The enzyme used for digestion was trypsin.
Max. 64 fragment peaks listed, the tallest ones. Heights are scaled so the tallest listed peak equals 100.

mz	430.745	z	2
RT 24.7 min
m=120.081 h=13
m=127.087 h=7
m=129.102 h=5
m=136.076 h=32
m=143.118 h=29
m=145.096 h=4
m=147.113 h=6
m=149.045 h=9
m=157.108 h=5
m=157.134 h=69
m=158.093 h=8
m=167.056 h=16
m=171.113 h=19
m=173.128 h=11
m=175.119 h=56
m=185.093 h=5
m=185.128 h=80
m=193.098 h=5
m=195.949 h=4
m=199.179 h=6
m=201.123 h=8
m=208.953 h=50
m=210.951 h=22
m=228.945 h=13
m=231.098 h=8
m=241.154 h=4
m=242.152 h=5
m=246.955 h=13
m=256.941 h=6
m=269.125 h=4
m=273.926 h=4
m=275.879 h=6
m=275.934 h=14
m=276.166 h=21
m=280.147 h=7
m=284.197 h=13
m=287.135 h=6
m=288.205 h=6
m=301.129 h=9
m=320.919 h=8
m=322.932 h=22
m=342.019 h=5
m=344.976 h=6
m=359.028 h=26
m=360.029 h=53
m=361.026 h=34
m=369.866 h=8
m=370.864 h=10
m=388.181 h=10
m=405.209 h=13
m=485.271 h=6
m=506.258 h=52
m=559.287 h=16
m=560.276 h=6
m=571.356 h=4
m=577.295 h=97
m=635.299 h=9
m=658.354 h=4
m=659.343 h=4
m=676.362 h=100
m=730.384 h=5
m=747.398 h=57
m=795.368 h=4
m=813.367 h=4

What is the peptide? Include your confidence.
1. LAVATTER: 99%

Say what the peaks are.
175.119 -> y1, 405.209 -> y3, 506.258 -> y4, 577.295 -> y5, 676.362 -> y6, 747.398 -> y7, 185.128 -> b2, 284.197 -> b3, 157.108 -> y1-H2O, 158.093 -> y1-NH3, 287.135 -> y2-NH3, 388.181 -> y3-NH3, 559.287 -> y5-H2O, 280.147 -> y5-H2O 2+, 658.354 -> y6-H2O, 157.134 -> a2, 143.118 -> int AV-CO, 171.113 -> int AV, 231.098 -> int TE, 242.152 -> int AVA

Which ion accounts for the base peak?
That's y6 at m/z 676.362, in other words the last 6 residues (VATTER), charge 1+.

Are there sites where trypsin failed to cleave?
The peptide contains none.

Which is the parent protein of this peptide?
CYRIA/CYRIB Rac1 binding domain-containing protein (PTSG_00038, F2TVC6, Salpingoeca rosetta), residues 377 to 384.